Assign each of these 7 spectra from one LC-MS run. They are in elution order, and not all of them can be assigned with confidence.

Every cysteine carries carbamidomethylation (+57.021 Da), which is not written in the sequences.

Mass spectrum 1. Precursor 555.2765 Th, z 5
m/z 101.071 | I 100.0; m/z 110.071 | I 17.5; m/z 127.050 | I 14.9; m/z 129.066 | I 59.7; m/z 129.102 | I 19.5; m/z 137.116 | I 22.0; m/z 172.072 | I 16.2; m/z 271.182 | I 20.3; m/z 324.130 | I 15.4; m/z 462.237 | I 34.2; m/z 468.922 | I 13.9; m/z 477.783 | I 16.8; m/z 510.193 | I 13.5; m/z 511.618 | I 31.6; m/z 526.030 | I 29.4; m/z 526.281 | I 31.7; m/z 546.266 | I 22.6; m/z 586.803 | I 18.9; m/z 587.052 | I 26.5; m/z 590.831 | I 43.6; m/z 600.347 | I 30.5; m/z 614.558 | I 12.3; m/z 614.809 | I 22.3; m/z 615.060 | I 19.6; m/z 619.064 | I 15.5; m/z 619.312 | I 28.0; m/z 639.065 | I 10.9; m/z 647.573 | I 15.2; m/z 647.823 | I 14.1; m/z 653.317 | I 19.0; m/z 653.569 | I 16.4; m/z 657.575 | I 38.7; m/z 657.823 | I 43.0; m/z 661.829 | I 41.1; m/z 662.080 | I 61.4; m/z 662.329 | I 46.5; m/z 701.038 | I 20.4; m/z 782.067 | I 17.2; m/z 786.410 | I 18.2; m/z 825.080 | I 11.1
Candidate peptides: {"GAGNENEPREADKSHPEQRELRPR": "90%"}
From protein: Na(+)/H(+) exchange regulatory cofactor NHE-RF1 (NHERF1, O14745); Taxon: Homo sapiens
Ion assignments: 101.071 [a2] | 110.071 [imm. H] | 129.066 [b2] | 271.182 [y4²⁺] | 468.922 [y11³⁺] | 477.783 [y7²⁺] | 511.618 [y12³⁺] | 590.831 [y9²⁺] | 701.038 [y17³⁺] | 782.067 [y19³⁺] | 825.080 [y20³⁺]

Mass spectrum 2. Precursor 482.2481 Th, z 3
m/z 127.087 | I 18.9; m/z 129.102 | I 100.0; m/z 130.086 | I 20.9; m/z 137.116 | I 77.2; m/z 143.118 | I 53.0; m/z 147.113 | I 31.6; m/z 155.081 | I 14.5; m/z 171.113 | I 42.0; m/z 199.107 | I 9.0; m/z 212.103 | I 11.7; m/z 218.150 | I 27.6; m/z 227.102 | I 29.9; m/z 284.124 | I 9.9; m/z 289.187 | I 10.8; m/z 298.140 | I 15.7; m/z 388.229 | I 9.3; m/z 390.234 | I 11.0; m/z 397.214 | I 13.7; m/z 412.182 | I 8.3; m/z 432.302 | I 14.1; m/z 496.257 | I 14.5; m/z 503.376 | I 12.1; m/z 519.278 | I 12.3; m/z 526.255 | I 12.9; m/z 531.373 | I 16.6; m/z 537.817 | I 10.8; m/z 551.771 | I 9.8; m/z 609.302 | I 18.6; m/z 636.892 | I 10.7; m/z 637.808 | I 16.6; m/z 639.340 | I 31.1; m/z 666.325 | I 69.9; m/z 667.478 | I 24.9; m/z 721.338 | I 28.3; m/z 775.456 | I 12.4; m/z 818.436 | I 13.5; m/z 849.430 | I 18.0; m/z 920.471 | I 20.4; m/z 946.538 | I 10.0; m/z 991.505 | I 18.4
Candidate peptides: {"LGGPEAAKSDETAAK": "99%"}
From protein: Heat shock protein beta-1 (HSPB1, P04792); Taxon: Homo sapiens
Ion assignments: 127.087 [int(GP-CO)] | 129.102 [y1-H2O] | 130.086 [y1-NH3] | 143.118 [a2] | 147.113 [y1] | 155.081 [int(GP)] | 171.113 [b2] | 199.107 [int(PE-CO)] | 212.103 [int(GGP)] | 218.150 [y2] | 227.102 [int(PE)] | 284.124 [int(GPE)] | 289.187 [y3] | 298.140 [int(PEA)] | 390.234 [y4] | 397.214 [b9-H2O²⁺] | 496.257 [y10²⁺] | 519.278 [y5] | 551.771 [y11-H2O²⁺] | 609.302 [y12²⁺] | 637.808 [y13²⁺] | 666.325 [y14²⁺] | 721.338 [y7] | 849.430 [y8] | 920.471 [y9] | 991.505 [y10]

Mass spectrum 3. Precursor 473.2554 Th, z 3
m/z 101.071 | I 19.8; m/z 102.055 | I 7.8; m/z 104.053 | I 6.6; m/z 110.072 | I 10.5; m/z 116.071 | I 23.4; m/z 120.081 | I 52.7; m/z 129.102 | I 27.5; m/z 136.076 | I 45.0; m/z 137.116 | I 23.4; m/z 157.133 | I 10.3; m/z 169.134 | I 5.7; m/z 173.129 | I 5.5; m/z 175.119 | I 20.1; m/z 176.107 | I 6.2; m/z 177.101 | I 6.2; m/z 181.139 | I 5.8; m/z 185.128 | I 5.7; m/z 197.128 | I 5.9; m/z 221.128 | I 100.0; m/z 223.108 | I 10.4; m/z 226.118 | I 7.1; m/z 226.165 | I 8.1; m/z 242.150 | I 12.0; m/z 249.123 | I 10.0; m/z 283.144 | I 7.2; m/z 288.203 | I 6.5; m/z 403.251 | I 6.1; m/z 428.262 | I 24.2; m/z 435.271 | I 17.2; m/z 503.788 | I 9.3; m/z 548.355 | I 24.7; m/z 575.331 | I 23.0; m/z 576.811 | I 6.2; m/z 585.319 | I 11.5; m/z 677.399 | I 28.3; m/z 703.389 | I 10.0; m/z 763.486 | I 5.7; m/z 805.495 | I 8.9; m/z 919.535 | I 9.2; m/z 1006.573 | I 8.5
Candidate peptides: {"TFYSNKEIFLR": "99%"}
Ion assignments: 102.055 [imm. E] | 120.081 [imm. F] | 136.076 [imm. Y] | 175.119 [y1] | 221.128 [a2] | 249.123 [b2] | 288.203 [y2] | 403.251 [y6²⁺] | 435.271 [y3] | 503.788 [y8²⁺] | 548.355 [y4] | 576.811 [y9-NH3²⁺] | 585.319 [y9²⁺] | 677.399 [y5] | 805.495 [y6] | 919.535 [y7] | 1006.573 [y8]

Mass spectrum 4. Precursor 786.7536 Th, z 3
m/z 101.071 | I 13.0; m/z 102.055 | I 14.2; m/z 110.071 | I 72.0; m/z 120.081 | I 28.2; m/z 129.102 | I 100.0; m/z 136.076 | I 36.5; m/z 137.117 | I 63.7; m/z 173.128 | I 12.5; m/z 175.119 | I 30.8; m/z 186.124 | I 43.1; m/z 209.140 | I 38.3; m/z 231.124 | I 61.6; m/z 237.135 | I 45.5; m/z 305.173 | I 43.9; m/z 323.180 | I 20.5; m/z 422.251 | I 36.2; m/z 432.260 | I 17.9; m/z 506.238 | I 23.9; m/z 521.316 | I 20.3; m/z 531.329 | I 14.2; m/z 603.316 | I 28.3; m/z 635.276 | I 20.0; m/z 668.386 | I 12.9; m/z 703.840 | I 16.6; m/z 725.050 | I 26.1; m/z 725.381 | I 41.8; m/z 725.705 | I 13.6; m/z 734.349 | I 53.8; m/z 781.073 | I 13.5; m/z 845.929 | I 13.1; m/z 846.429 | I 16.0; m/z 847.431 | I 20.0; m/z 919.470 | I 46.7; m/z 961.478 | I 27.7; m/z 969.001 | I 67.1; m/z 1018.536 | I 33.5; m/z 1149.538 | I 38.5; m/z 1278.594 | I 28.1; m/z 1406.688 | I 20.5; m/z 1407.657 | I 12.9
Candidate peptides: {"GKHVVFGKVKEGMNIVEAMER": "99%"}
From protein: Peptidyl-prolyl cis-trans isomerase A (PPIA, P62937); Taxon: Homo sapiens
Ion assignments: 102.055 [imm. E] | 110.071 [imm. H] | 120.081 [imm. F] | 175.119 [y1] | 186.124 [b2] | 209.140 [int(HV-CO)] | 237.135 [int(HV)] | 305.173 [b3-H2O] | 323.180 [b3] | 422.251 [b4] | 432.260 [int(VFGK)] | 506.238 [y4] | 521.316 [b5] | 635.276 [y5] | 668.386 [b6] | 703.840 [y12²⁺] | 725.050 [y19³⁺] | 725.381 [y19³⁺ M+1] | 734.349 [y6] | 781.073 [parent-NH3³⁺] | 845.929 [y15²⁺] | 846.429 [y15²⁺ M+1] | 847.431 [y7] | 919.470 [y16²⁺] | 961.478 [y8] | 969.001 [y17²⁺] | 1018.536 [y18²⁺] | 1149.538 [y10] | 1278.594 [y11] | 1406.688 [y12]

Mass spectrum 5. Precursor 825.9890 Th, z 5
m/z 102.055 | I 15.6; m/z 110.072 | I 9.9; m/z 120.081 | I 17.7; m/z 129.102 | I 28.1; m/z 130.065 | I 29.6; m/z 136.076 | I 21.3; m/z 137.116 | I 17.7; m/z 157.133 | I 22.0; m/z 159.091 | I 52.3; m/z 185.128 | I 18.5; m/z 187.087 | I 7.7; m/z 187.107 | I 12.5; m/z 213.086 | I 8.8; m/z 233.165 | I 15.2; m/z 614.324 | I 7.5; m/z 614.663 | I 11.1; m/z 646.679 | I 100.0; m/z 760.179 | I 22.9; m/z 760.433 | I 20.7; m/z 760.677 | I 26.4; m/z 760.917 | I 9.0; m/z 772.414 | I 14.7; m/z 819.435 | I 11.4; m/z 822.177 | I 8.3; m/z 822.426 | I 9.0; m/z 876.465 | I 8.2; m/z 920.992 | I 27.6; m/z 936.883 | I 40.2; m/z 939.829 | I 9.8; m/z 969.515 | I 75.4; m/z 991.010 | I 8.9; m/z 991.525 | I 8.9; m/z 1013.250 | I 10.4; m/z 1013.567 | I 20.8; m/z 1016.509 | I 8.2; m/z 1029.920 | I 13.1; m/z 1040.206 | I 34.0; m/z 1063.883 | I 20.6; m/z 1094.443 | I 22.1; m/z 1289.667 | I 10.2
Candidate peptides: {"PDAKKPEDWDEEMDGEWEPPVIQNPEYKGEWKPR as its M+1 isotope": "60%", "something unlisted": "40%"}
Ion assignments: 102.055 [imm. E] | 136.076 [imm. Y] | 159.091 [imm. W] | 213.086 [b2] | 614.324 [y15³⁺] | 614.663 [y15³⁺ M+1] | 646.679 [y16³⁺] | 772.414 [y6] | 822.177 [parent-H2O⁵⁺] | 920.992 [y15²⁺] | 936.883 [b16²⁺] | 969.515 [y16²⁺] | 1029.920 [b17²⁺] | 1094.443 [b18²⁺] | 1289.667 [y10]

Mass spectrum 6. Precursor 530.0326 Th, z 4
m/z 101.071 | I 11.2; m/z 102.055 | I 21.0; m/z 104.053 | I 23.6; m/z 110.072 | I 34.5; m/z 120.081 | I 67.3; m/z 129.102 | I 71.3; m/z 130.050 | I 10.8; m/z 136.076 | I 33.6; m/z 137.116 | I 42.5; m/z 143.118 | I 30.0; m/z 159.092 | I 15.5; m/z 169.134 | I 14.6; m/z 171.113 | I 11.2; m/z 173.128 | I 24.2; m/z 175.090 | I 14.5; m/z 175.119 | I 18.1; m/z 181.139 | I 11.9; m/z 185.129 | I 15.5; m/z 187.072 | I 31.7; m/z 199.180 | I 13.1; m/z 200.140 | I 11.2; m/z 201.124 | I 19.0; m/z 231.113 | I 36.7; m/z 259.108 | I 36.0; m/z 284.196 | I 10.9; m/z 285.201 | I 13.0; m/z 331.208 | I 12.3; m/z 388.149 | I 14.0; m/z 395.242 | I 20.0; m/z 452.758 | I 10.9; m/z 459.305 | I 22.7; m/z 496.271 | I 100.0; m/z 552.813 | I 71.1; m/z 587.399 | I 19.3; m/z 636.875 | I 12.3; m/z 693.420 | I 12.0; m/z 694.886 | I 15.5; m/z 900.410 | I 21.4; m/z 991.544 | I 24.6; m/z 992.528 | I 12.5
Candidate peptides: {"AN(deam)GDKEIGNIISDAMKKVGR": "99%"}
From protein: 60 kDa heat shock protein, mitochondrial (HSPD1, P10809); Taxon: Homo sapiens
Ion assignments: 102.055 [imm. E] | 104.053 [imm. M] | 175.119 [y1] | 187.072 [b2] | 331.208 [y3] | 395.242 [y7²⁺] | 452.758 [y8²⁺] | 459.305 [y4] | 496.271 [y9²⁺] | 552.813 [y10²⁺] | 587.399 [y5] | 694.886 [y13²⁺] | 900.410 [b9] | 991.544 [y9]

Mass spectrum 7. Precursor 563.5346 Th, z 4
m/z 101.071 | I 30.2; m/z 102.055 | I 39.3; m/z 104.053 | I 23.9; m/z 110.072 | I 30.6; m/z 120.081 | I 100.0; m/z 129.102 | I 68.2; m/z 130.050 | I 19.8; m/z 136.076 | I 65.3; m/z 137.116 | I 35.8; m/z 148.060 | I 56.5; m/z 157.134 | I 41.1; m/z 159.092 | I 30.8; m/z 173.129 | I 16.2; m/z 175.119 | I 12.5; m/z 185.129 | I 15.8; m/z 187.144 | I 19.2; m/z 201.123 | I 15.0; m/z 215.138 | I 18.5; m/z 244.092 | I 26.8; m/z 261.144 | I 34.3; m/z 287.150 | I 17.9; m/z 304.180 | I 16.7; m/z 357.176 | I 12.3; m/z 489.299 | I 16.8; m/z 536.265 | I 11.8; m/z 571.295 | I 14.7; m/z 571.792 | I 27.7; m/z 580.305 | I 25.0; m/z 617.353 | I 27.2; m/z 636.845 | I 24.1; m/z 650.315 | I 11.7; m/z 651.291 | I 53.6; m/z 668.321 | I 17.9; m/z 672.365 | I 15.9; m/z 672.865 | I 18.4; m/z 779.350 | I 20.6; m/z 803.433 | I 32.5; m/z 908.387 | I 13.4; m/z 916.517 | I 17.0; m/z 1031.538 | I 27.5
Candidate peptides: {"FRMTDQEAIQDLWQWRK": "99%"}
From protein: Nucleophosmin (NPM1, P06748); Taxon: Homo sapiens
Ion assignments: 101.071 [imm. Q] | 102.055 [imm. E] | 104.053 [imm. M] | 120.081 [imm. F] | 129.102 [y1-H2O] | 157.134 [int(AI-CO)] | 159.092 [imm. W] | 185.129 [int(AI)] | 244.092 [int(DQ)] | 287.150 [b2-NH3] | 304.180 [b2] | 357.176 [int(IQD)] | 489.299 [y3] | 536.265 [b4] | 571.295 [y8-H2O²⁺] | 571.792 [y8-NH3²⁺] | 580.305 [y8²⁺] | 617.353 [y4] | 636.845 [y9²⁺] | 651.291 [b5] | 672.365 [y10²⁺] | 672.865 [y10²⁺ M+1] | 779.350 [b6] | 803.433 [y5] | 908.387 [b7] | 916.517 [y6] | 1031.538 [y7]

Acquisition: Sample origin: Homo sapiens. Recorded for this sample: strain: MCF-7; material: cell lysate; method: SILAC, Q Exactive; silac pair: MCF-7 vs MCF-7 control. The spectra were recorded with HCD fragmentation.